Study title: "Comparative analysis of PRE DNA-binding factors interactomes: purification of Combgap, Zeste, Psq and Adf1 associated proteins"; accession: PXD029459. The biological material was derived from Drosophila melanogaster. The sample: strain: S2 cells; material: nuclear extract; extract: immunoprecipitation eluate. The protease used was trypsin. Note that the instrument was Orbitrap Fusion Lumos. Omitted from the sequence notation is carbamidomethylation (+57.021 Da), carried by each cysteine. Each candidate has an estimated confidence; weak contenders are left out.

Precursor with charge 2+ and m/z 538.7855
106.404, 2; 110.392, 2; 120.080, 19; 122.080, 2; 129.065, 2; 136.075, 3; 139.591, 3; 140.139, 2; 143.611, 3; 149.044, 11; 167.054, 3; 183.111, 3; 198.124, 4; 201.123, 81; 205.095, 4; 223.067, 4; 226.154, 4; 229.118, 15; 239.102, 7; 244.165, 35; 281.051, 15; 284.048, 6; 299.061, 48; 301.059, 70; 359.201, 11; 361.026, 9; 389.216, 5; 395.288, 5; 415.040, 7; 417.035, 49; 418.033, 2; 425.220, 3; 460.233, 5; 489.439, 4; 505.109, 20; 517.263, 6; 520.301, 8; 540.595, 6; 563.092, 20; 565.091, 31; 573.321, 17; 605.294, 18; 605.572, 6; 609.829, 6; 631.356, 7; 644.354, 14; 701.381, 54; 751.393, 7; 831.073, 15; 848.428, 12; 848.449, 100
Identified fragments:
  120.080 immonium F
  129.065 internal GA
  201.123 a2
  205.095 internal FG
  226.154 y2-H2O
  229.118 b2
  244.165 y2
  389.216 internal IFGA
  573.321 y5
  644.354 y6
  701.381 y7
  848.449 y8
Leading candidate: DIFGALTDPK
Certainty: 0.99
Close rivals: -
PTMs: none; Formula: C49H77N11O16; Precursor mass error: +1.4 ppm; Intensity explained: 44%; Bonds covered: 5 of 9; Organism: Drosophila melanogaster